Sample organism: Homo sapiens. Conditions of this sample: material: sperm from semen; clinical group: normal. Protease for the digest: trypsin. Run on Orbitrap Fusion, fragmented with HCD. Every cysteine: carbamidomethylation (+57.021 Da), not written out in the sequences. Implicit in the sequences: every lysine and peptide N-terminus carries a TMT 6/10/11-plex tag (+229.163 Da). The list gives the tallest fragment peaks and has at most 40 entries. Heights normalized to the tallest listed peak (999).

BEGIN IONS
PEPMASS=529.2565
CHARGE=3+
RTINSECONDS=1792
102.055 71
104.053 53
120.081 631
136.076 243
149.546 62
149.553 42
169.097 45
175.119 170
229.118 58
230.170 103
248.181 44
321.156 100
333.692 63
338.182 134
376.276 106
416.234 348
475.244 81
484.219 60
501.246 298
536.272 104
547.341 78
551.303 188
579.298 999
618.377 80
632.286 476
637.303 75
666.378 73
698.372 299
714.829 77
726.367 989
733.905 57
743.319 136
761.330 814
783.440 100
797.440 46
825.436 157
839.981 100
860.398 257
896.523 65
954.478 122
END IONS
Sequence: GEYFVEMYYR
Reliability: very high
Competing matches: none
Modifications: only the fixed ones
Explained intensity: 84%
Bonds covered: 8 of 9
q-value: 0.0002
Protein: Prostatic acid phosphatase (ACP3, P15309)
Peaks accounted for: 175.119 (y1 +R); 338.182 (y2 +Y); 501.246 (y3 +Y); 632.286 (y4 +M); 761.330 (y5 +E); 860.398 (y6 +V); 416.234 (b2 +GE); 579.298 (b3 +Y); 726.367 (b4 +F); 825.436 (b5 +V); 954.478 (b6 +E); 321.156 (y2-NH3); 484.219 (y3-NH3); 743.319 (y5-H2O); 551.303 (a3); 698.372 (a4); 797.440 (a5); 229.118 (VE internal); 102.055 (imm(E)); 104.053 (imm(M)); 120.081 (imm(F)); 136.076 (imm(Y)); 230.170 (cleaved tag)